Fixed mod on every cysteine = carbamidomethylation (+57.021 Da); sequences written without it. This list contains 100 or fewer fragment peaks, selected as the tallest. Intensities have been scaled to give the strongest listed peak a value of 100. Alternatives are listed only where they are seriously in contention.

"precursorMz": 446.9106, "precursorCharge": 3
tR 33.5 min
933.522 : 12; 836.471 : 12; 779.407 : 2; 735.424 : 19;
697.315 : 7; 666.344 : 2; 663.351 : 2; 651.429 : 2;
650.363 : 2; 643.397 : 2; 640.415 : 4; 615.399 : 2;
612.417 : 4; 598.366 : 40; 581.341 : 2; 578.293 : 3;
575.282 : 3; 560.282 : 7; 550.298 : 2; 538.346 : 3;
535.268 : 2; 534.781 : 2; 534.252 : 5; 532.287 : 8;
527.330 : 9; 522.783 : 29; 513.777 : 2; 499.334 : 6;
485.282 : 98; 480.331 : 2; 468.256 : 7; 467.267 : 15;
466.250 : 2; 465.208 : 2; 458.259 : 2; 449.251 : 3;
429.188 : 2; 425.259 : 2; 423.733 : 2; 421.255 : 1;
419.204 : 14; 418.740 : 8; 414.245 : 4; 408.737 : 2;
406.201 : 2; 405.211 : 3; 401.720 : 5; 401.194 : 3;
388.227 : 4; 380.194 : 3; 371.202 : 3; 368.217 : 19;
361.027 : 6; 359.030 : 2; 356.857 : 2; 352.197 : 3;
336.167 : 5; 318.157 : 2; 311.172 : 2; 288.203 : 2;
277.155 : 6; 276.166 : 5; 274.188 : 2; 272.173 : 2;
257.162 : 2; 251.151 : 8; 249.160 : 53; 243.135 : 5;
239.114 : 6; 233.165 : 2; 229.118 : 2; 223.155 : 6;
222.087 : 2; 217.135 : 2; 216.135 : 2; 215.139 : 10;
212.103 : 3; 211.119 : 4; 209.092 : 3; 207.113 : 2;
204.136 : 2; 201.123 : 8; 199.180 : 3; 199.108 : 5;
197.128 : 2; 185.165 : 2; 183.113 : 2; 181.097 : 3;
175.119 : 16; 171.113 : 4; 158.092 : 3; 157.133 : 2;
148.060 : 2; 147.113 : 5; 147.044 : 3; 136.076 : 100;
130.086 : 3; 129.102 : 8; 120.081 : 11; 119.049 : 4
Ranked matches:
- YIEPTHLPNVR (65%)
- YIEPTHIPNVR (35%)
Mass alone cannot separate the I and L versions.
Annotation, taking the likeliest candidate: 175.119 = y1+, 274.188 = y2+, 388.227 = y3+, 485.282 = y4+, 598.366 = y5+, 735.424 = y6+, 368.217 = y6++, 836.471 = y7+, 418.740 = y7++, 933.522 = y8+, 467.267 = y8++, 277.155 = b2+, 406.201 = b3+, 158.092 = y1-NH3+, 257.162 = y2-NH3+, 371.202 = y3-NH3+, 468.256 = y4-NH3+, 581.341 = y5-NH3+, 458.259 = y8-H2O++, 522.783 = y9-H2O++, 249.160 = a2+, 171.113 = internal PT-CO, 181.097 = internal PT-H2O, 199.108 = internal PT, 211.119 = internal TH-CO, 212.103 = internal PN, 215.139 = internal IE-CO, 223.155 = internal HL-CO, 239.114 = internal TH, 243.135 = internal IE, 251.151 = internal HL, 311.172 = internal PNV, 318.157 = internal PTH-H2O, 336.167 = internal PTH, 352.197 = internal THL, 449.251 = internal PTHL, 465.208 = internal EPTH, 136.076 = immonium Y

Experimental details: Recorded for this sample: organism: Dichocoenia stokesii; material: coral nubbin (tissue with skeleton). Protease used: trypsin. MS used: Orbitrap Fusion Lumos.